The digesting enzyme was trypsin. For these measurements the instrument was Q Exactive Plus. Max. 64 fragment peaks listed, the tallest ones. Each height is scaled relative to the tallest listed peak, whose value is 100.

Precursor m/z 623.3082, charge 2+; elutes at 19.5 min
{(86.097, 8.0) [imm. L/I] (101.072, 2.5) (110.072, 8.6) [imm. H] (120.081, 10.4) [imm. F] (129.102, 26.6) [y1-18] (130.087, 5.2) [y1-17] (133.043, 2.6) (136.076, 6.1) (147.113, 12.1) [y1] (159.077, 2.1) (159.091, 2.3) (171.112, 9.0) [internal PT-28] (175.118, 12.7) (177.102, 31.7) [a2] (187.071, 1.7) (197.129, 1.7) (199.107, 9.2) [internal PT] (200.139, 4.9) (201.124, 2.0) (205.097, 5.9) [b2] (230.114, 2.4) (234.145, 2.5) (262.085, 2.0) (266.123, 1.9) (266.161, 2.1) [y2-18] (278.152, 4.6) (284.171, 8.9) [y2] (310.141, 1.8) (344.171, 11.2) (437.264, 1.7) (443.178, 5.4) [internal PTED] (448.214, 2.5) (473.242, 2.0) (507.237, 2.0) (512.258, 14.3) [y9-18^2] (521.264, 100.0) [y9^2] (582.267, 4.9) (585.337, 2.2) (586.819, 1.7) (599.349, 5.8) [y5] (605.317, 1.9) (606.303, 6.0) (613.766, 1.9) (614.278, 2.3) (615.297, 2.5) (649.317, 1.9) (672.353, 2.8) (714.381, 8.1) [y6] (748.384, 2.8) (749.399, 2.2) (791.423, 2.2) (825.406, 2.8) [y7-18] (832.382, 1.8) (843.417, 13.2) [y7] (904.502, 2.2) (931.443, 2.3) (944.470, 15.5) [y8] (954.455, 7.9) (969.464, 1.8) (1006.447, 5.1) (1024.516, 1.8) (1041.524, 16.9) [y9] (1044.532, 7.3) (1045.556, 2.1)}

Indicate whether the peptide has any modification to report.
No modifications to list.

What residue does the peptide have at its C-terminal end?
Lysine, written K.

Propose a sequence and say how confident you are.
GFPTEDTTIHK (almost certain)

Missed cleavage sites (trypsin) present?
Zero.

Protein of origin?
Uncharacterized protein (NEZAVI_LOCUS2566, A0A9P0E0N0), residues 126 to 136.

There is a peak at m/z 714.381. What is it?
m/z: 714.381 | Ion: y6 | Description: the last 6 residues (DTTIHK), charge 1+

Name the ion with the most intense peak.
m/z 521.264 is labelled y9^2, which refers to the last 9 residues (PTEDTTIHK), charge 2+.